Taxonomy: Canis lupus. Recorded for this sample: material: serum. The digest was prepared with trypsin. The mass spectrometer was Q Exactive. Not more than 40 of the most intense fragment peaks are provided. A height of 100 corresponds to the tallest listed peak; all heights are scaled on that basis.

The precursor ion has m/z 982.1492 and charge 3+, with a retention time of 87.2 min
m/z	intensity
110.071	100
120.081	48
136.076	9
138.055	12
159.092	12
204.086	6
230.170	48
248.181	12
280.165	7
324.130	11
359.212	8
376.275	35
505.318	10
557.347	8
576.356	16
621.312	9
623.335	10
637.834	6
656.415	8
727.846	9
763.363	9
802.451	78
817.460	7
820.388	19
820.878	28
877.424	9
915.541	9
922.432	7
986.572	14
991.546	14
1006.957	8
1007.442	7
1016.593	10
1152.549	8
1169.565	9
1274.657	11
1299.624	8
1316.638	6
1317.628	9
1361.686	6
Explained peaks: no ion series assigned
Hits: not identified
Measured neutral mass: 2943.426 Da